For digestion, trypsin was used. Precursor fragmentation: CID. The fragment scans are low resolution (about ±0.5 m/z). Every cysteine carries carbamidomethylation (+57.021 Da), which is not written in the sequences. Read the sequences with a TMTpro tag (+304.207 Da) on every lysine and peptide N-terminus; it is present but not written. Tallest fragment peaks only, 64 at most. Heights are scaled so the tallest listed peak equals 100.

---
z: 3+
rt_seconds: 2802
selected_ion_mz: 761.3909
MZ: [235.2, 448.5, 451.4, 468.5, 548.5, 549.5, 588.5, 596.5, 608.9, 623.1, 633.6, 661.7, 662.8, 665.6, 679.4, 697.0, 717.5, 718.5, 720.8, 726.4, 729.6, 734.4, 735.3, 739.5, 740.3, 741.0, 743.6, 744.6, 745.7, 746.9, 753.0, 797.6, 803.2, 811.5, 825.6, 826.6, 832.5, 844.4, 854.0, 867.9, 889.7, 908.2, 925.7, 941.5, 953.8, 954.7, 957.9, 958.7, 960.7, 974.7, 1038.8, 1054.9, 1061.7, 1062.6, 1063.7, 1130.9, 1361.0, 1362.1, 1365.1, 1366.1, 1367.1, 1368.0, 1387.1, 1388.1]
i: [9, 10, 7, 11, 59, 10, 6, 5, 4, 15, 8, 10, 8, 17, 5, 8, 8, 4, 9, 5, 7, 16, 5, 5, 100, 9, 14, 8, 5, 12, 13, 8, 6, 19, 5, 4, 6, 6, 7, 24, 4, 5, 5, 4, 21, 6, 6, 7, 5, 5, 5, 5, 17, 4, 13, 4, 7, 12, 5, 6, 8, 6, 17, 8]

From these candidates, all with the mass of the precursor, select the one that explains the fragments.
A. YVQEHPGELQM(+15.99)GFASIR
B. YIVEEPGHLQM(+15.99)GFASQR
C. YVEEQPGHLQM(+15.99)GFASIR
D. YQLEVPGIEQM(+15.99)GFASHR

C: YVEEQPGHLQM(+15.99)GFASIR. Match counts for b and y ions: 12 for A, 4 for B, 14 for C and 6 for D.

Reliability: 99%
Fragment matches: 665.6 y12++, 734.4 b10-H2O++, 623.1 b8++, 743.6 b10++, 468.5 b1, 729.6 y13++, 588.5 y10++